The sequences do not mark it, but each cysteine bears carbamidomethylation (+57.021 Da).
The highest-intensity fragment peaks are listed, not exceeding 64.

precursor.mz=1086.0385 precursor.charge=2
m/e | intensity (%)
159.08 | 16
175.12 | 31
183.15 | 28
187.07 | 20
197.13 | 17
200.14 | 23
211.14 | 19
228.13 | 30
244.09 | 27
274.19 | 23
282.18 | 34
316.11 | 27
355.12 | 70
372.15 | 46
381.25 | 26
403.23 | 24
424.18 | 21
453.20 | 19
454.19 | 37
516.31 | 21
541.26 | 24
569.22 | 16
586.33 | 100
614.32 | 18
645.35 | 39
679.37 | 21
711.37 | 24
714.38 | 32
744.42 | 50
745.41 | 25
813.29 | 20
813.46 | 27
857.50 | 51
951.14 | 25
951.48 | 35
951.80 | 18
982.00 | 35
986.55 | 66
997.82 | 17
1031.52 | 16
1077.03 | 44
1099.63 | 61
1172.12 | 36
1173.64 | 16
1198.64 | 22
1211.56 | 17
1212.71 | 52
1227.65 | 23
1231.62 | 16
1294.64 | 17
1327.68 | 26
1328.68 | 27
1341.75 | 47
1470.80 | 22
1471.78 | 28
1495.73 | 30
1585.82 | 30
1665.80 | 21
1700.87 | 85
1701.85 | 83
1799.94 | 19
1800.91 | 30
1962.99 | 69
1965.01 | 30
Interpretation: QDQVDDEELLELVELEVR (99%)
Monoisotopic mass: 2170.0641 Da | Share of listed intensity explained: 41% | Bond coverage: 15 of 17 | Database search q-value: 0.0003 | Precursor neutral mass: 2170.062 Da | Order not fixed by the main ion series: Q1-D2, V4-D5
Explained peaks: 175.12 is y1, 274.19 is y2, 403.23 is y3, 516.31 is y4, 645.35 is y5, 744.42 is y6, 857.50 is y7, 986.55 is y8, 1099.63 is y9, 1212.71 is y10, 1341.75 is y11, 1470.80 is y12, 1585.82 is y13, 244.09 is b2, 372.15 is b3, 355.12 is b3-NH3, 453.20 is b4-H2O, 454.19 is b4-NH3, 569.22 is b5-NH3, 813.29 is b7-NH3, 1077.03 is p-H2O²⁺, 200.14 is internal-QV-CO, 228.13 is internal-QV

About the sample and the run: Sample organism: Nicotiana benthamiana. Sample details: material: leaf; treatment: vehicle (DMSO). Protein digestion was performed with trypsin. Peptides were fragmented with HCD and the spectra were recorded on Q Exactive.